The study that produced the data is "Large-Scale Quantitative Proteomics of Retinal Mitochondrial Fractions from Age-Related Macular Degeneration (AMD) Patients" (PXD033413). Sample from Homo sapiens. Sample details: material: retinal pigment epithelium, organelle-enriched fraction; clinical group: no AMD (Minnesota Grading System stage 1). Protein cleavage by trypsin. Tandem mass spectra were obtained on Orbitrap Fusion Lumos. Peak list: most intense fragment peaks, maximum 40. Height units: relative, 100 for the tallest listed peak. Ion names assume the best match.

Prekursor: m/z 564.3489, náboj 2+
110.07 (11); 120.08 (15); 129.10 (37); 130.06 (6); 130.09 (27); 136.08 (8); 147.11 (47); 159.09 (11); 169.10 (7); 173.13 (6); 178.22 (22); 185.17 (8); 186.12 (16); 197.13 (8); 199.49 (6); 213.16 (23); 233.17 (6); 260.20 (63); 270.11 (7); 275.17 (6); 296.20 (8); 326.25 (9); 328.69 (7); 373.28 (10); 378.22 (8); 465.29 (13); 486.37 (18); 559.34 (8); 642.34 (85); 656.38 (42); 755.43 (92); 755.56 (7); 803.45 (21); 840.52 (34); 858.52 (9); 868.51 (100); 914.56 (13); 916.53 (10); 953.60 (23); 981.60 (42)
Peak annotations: [(129.10, "y1-H2O"), (130.09, "y1-NH3"), (147.11, "y1"), (159.09, "immonium W"), (260.20, "y2"), (373.28, "y3"), (378.22, "b6(2+)"), (486.37, "y4"), (642.34, "b5"), (755.43, "b6"), (840.52, "a7"), (868.51, "b7"), (953.60, "y8-H2O"), (981.60, "b8")]
Top candidate: RGIWELLLK
Confidence: 55%
Runners-up: RAIWDLILK, 45%
Different peptides fit this precursor.